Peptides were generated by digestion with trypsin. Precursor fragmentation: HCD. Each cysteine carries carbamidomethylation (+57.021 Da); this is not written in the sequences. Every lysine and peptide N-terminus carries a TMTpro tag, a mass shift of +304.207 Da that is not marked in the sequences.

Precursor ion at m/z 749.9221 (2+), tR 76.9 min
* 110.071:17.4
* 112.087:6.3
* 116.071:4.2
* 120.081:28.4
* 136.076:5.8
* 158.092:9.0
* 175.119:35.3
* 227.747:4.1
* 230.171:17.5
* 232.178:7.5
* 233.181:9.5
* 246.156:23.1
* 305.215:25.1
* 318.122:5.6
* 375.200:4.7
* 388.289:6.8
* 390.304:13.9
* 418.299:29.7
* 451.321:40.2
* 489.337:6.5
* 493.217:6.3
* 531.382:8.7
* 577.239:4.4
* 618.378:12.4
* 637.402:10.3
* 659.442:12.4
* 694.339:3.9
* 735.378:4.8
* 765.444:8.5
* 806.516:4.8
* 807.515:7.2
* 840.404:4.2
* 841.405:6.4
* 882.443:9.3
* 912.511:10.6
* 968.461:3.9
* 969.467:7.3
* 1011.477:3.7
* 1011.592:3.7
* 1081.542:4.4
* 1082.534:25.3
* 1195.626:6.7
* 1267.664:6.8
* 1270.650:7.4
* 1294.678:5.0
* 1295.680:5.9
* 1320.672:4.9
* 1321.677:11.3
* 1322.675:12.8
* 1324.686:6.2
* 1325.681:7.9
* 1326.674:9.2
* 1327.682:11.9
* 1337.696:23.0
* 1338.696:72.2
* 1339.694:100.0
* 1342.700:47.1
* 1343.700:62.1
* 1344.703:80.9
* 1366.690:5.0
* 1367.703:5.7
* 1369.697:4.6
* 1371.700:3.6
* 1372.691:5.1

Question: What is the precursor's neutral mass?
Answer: 1497.830 Da, the result of (m/z minus 1.00728) times 2.

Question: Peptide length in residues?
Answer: A total of 10 residues.

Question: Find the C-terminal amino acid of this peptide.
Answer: Arginine (R)

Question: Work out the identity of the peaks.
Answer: immonium R-NH3 = 112.087, immonium F = 120.081, y1-NH3 = 158.092, y1 = 175.119, intact tag = 305.215, y2-NH3 = 318.122, a1 = 390.304, b1 = 418.299, y4 = 493.217, b2 = 531.382, y5-NH3 = 577.239, b3 = 659.442, b4 = 806.516, y7 = 840.404, y8 = 968.461, y9 = 1081.542

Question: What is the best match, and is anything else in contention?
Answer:
* LLQFVTGTCR: 0.99

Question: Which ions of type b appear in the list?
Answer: b1, b2, b3 and b4.

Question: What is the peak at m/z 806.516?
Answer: The peak at m/z 806.516 is b4: the first 4 residues (LLQF), charge 1+.

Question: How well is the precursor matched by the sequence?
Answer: m/z calculated: 749.9222. Resulting error: -0.1 ppm.